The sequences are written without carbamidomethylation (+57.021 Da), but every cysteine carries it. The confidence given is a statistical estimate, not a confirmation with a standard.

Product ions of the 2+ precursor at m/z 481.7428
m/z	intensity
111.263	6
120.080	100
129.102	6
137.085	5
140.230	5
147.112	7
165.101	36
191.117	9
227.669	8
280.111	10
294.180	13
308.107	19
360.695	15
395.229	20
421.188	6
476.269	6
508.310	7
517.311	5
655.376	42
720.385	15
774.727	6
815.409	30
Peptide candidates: {"FCFITFK": "99%"}
PTMs: only the fixed ones | Elemental formula: C48H67N9O10S | Theoretical neutral mass: 961.4732 Da | Explained intensity: 69% | Bond coverage: 6 of 6 | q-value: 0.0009 | Protein match: Heterogeneous nuclear ribonucleoprotein D0 (HNRNPD, Q14103) | Protein positions: 225-231 | Measured neutral mass: 961.471 Da | Termini: one end was not made by the enzyme
Matched peaks: [(120.080, "immonium F"), (129.102, "y_1-H2O"), (147.112, "y_1"), (280.111, "a_2"), (294.180, "y_2"), (308.107, "b_2"), (395.229, "y_3"), (421.188, "CFI internal"), (508.310, "y_4"), (655.376, "y_5"), (815.409, "y_6")]

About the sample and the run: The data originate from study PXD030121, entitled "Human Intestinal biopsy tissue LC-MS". Sample source (organism): Homo sapiens. Sample conditions: material: colon biopsy tissue; clinical group: severe ulcerative colitis; treatment: none (no infliximab history). For digestion, trypsin was used. Acquisition: HCD on Orbitrap Exploris 480.